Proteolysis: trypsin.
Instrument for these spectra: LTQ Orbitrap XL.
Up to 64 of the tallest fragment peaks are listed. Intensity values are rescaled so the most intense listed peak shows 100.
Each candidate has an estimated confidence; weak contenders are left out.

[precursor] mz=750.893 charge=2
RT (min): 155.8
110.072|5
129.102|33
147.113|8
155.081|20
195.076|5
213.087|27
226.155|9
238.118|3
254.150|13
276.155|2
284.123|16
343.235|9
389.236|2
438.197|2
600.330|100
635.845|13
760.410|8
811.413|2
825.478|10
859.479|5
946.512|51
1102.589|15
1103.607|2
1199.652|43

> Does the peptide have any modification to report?
Modifications to report: none.

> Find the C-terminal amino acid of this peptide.
Lysine, symbol K.

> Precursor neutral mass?
Evaluating 2 × (m/z − 1.00728) gives 1499.771 Da.

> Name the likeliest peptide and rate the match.
ETAPGVSVEEIIEK
How sure: 99%
Other candidates: -

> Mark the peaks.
{"147.113": "y1", "276.155": "y2", "389.236": "y3", "760.410": "y6", "859.479": "y7", "946.512": "y8", "1102.589": "y10", "1199.652": "y11", "600.330": "y11++", "635.845": "y12++", "129.102": "y1-H2O", "213.087": "b2-H2O", "284.123": "b3-H2O", "438.197": "b5-H2O", "155.081": "internal-PG", "254.150": "internal-PGV"}

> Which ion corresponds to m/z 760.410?
m/z 760.410 is identified as y6, representing the last 6 residues (EEIIEK), charge 1+.

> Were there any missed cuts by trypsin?
No, none.

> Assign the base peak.
That peak, m/z 600.330, is y11++: the last 11 residues (PGVSVEEIIEK), charge 2+.